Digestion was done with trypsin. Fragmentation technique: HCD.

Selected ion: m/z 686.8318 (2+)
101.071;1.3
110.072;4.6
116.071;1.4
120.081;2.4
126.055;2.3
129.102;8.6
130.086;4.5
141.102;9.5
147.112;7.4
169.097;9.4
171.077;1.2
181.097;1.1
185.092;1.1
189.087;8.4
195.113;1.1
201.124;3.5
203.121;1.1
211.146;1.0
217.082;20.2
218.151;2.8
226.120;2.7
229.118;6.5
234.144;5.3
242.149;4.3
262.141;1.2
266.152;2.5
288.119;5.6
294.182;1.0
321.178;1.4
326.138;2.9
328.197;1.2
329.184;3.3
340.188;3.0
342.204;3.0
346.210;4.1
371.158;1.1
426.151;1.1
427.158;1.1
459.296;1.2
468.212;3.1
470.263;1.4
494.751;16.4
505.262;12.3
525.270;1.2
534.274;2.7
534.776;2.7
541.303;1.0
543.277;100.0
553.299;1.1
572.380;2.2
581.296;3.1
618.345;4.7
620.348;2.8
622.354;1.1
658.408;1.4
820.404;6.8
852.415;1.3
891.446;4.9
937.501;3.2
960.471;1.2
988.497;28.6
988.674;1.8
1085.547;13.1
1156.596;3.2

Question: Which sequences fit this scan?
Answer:
#1 SEAPPASDLPSSSK (confident)

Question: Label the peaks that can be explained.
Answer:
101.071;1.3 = none
110.072;4.6 = none
116.071;1.4 = none
120.081;2.4 = none
126.055;2.3 = none
129.102;8.6 = y_1-H2O
130.086;4.5 = y_1-NH3
141.102;9.5 = int AP-CO
147.112;7.4 = y_1
169.097;9.4 = int AP
171.077;1.2 = none
181.097;1.1 = none
185.092;1.1 = int PS
189.087;8.4 = a_2
195.113;1.1 = int PP
201.124;3.5 = int DL-CO
203.121;1.1 = none
211.146;1.0 = int LP
217.082;20.2 = b_2
218.151;2.8 = none
226.120;2.7 = none
229.118;6.5 = int DL
234.144;5.3 = y_2
242.149;4.3 = none
262.141;1.2 = none
266.152;2.5 = int APP
288.119;5.6 = b_3
294.182;1.0 = none
321.178;1.4 = y_3
326.138;2.9 = none
328.197;1.2 = none
329.184;3.3 = none
340.188;3.0 = none
342.204;3.0 = none
346.210;4.1 = none
371.158;1.1 = int PASD
426.151;1.1 = none
427.158;1.1 = none
459.296;1.2 = none
468.212;3.1 = int PPASD
470.263;1.4 = none
494.751;16.4 = y_10²⁺
505.262;12.3 = y_5
525.270;1.2 = none
534.274;2.7 = y_11-H2O²⁺
534.776;2.7 = y_11-H2O²⁺ iso1
541.303;1.0 = none
543.277;100.0 = y_11²⁺
553.299;1.1 = none
572.380;2.2 = none
581.296;3.1 = int PPASDL
618.345;4.7 = y_6
620.348;2.8 = none
622.354;1.1 = none
658.408;1.4 = none
820.404;6.8 = y_8
852.415;1.3 = none
891.446;4.9 = y_9
937.501;3.2 = none
960.471;1.2 = none
988.497;28.6 = y_10
988.674;1.8 = none
1085.547;13.1 = y_11
1156.596;3.2 = y_12

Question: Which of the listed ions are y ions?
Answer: y1, y2, y3, y5, y6, y8, y9, y10, y11 and y12.